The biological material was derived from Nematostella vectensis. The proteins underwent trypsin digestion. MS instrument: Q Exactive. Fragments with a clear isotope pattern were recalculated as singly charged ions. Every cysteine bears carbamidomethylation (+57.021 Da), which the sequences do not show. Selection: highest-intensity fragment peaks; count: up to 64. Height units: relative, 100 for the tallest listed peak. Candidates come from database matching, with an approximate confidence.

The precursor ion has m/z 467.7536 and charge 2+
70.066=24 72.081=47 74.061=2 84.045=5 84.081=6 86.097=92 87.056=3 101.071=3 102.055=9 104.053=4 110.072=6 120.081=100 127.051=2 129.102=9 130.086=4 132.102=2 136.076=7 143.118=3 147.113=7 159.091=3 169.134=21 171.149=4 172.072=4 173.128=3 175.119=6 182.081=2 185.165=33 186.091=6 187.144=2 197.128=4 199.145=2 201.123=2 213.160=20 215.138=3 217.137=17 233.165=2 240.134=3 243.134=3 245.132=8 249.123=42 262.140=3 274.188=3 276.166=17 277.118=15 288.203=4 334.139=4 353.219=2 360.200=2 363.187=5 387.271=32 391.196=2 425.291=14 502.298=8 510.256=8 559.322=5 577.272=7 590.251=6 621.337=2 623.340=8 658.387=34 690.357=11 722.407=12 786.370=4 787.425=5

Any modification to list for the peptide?
Nope.

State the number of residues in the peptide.
Its length is 8 residues.

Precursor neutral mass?
Neutral mass = 2 × (m/z − 1.00728) = 933.493 Da.

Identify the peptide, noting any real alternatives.
FEGVDIRV
Est. probability: 0.98

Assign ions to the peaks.
120.081 Imm-F | 86.097 Imm-L/I | 72.081 Imm-V | 249.123 a2 | 658.387 y6 | 387.271 y3 | 277.118 b2 | 102.055 Imm-E | 502.298 y4 | 787.425 y7 | 84.045 Imm-E-H2O | 334.139 b3 | 274.188 y2

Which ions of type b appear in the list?
b2 and b3.

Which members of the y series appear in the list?
y2, y3, y4, y6 and y7.

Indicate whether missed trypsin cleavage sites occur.
1 in total, after R7.

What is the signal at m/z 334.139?
That's b3 at m/z 334.139, in other words the first 3 residues (FEG), charge 1+.